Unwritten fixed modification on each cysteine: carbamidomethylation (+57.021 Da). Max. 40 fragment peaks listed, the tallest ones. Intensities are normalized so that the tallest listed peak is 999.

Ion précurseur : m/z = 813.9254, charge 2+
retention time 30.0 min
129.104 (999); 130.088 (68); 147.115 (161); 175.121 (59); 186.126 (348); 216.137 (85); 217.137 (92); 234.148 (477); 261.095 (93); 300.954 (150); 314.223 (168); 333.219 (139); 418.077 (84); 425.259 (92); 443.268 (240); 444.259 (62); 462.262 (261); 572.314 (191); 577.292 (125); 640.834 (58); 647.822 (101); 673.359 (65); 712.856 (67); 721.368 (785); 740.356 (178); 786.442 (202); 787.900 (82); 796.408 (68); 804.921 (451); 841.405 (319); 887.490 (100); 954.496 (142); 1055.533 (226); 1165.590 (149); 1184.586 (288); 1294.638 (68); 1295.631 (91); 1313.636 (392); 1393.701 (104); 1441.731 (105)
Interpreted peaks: {"129.104": "y1-H2O", "130.088": "y1-NH3", "147.115": "y1", "186.126": "b2", "216.137": "y2-H2O", "234.148": "y2", "314.223": "b3", "333.219": "y3", "425.259": "b4-H2O", "443.268": "b4", "462.262": "y4", "572.314": "b5", "577.292": "y5", "647.822": "b11++", "673.359": "b6", "712.856": "y12-NH3++", "721.368": "y12++", "740.356": "y6", "786.442": "b7", "804.921": "p-H2O++", "841.405": "y7", "887.490": "b8", "954.496": "y8", "1055.533": "y9", "1165.590": "b10", "1184.586": "y10", "1294.638": "b11", "1295.631": "y11-H2O", "1313.636": "y11", "1393.701": "b12", "1441.731": "y12"}
Suggested sequence: GKKEETLTYDEVSK
Match probability: 0.99
Intensity explained: 91%
Source protein: RNA polymerase sigma factor SigA (sigA, A0A1D2LHL7)
Species: Brochothrix thermosphacta

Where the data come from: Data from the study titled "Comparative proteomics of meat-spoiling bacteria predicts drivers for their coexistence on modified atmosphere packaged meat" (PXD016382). Conditions of this sample: material: bacterial cells; medium: meat simulation medium; time: exponential growth phase. The protease used was trypsin. These are HCD spectra acquired on Q Exactive HF-X.